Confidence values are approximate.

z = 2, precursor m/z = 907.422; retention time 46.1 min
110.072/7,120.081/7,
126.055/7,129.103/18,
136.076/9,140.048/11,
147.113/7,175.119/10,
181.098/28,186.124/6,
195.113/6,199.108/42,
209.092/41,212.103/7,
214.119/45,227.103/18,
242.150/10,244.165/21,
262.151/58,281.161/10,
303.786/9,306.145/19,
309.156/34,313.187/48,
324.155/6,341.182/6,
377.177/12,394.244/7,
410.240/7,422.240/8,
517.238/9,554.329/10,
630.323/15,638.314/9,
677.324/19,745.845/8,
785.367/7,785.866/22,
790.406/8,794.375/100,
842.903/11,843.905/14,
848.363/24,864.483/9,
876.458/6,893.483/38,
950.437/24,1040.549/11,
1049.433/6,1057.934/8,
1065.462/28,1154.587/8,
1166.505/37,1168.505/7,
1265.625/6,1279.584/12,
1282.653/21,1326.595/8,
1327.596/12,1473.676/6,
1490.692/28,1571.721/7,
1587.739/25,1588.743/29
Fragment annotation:
175.119 → y1
262.151 → y2
377.177 → y3
677.324 → y6
790.406 → y7
950.437 → y8
1065.462 → y9
1166.505 → y10
1279.584 → y11
1490.692 → y13
745.845 → y13++
1587.739 → y14
794.375 → y14++
842.903 → y15++
227.103 → b2
324.155 → b3
1473.676 → y13-NH3
785.367 → y14-H2O++
785.866 → y14-NH3++
209.092 → b2-H2O
306.145 → b3-H2O
517.238 → b5-H2O
630.323 → b6-H2O
199.108 → a2
186.124 → internal NV-CO
195.113 → internal PP
212.103 → internal PN
214.119 → internal NV
309.156 → internal PPN
422.240 → internal PPNL
638.314 → internal PPNLTD
1588.743 → y14 isotope
Peptide: EPPPNLTDC(+57.02)ISNVDSR
Est. probability: 99%
Mods: carbamidomethylation on C9; Formula: C74H120N22O29S; Calculated monoisotopic mass: 1812.8312 Da; Cleavages seen: 12 of 15; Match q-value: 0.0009; Source protein: Charged multivesicular body protein 5 (LOC116302441, A0A6P8ILD7); Order not shown by the fragments: P4-N5, S11-V13

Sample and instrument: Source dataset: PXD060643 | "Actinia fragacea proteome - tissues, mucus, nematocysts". Taxonomy: Actinia fragacea. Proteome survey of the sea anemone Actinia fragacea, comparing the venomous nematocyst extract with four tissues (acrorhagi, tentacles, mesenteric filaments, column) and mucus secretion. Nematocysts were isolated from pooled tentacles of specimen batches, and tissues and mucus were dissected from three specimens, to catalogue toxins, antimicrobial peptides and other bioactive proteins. Conditions of this sample: extract: SDT buffer protein extract, trypsin digest. Peptides were produced with trypsin as the protease. Instrument: Q Exactive HF; fragmentation: HCD.